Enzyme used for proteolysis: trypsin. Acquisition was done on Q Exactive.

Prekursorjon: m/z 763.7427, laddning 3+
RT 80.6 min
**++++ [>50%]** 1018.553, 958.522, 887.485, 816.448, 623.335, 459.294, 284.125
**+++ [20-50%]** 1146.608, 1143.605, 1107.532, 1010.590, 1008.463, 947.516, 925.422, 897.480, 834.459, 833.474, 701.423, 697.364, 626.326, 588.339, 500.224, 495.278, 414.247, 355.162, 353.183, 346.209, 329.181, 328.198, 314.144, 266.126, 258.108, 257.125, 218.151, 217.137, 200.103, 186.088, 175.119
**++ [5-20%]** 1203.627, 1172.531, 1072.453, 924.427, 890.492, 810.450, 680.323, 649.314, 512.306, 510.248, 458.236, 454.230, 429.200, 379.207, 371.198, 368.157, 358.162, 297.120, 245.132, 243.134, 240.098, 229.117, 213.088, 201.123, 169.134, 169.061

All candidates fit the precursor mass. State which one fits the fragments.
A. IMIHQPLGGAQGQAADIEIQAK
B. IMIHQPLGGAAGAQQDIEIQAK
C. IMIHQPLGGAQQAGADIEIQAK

A, which is IMIHQPLGGAQGQAADIEIQAK. A count of matched b and y ions gives 18 for A, 15 for B and 16 for C.

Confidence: firm
Interpreted peaks: y8 = 887.49, y9 = 958.52, b5 = 623.34, y7 = 816.45, b10 = 1018.55, y4 = 459.29, internal QG = 186.09, y3 = 346.21, y11 = 1143.61, y5 = 588.34, y6 = 701.42, b9 = 947.52, b7 = 833.47, a2 = 217.14, internal HQ = 266.13, y3-17 = 329.18, b4 = 495.28, y2 = 218.15, b11 = 1146.61, internal QGQ = 314.14, internal GAQ = 257.13, internal AQ = 200.10, internal AAD = 258.11, y3-18 = 328.20, b12 = 1203.63, b8 = 890.49, y2-17 = 201.12, b2 = 245.13, internal MIHQ = 510.25, internal IHQ = 379.21, internal IE = 243.13, internal DIE = 358.16, internal ADIE = 429.20, internal DI = 229.12